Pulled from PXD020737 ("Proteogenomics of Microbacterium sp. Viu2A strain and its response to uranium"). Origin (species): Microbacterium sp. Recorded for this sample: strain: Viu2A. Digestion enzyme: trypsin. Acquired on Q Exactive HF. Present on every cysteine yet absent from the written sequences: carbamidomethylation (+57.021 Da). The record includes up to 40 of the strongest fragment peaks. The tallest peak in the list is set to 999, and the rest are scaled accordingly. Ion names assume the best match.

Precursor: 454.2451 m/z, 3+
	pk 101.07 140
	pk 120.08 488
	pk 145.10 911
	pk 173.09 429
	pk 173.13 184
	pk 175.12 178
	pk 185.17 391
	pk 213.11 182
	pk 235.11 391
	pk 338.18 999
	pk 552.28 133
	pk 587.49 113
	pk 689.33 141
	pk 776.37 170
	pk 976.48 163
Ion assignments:
  175.12 y1 +R
  338.18 y2 +Y
  552.28 y4 +VD
  689.33 y5 +H
  776.37 y6 +S
  976.48 y8 +SL
  173.09 b2 +TA
  145.10 a2
Rank 1: TALVSLSHVDYR
Certainty: 0.99
Modified residues: none | Formula: C60H97N17O19 | Mass error: -0.9 ppm | Share of listed intensity explained: 62% | Bond coverage: 7 of 11 | Neutral mass: 1359.713 Da | Order not shown by the fragments: T1-A2, L3-V4, S5-L6, V9-D10